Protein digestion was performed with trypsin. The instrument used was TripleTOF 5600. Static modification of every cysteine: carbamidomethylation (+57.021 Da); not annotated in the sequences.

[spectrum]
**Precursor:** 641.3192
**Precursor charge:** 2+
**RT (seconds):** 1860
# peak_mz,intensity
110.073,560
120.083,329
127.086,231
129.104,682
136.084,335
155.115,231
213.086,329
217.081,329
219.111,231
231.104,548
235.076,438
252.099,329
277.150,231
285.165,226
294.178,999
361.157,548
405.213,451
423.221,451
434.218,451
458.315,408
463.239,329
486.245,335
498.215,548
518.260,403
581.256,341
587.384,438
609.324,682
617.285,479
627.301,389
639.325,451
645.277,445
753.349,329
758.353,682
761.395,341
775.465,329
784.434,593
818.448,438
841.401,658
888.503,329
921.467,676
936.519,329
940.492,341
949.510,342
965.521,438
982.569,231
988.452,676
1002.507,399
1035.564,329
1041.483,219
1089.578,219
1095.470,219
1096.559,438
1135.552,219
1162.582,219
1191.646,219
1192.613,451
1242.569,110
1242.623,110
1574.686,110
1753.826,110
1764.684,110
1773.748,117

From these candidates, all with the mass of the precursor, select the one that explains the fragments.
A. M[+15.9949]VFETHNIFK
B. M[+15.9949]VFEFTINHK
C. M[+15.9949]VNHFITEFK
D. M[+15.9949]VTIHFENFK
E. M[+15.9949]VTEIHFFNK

M[+15.9949]VNHFITEFK, listed as C. Matched b and y ions by option: 3 for A, 1 for B, 10 for C, 3 for D and 1 for E.

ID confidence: secure, 99%
Explained peaks: H immonium 110.073; F immonium 120.083; a2 219.111; y2-NH3 277.150; y2 294.178; b3 361.157; y3-H2O 405.213; y3 423.221; b4 498.215; y8++ 518.260; a5 617.285; b5 645.277; b6 758.353; y6 784.434; b7-H2O 841.401; y7 921.467; b8 988.452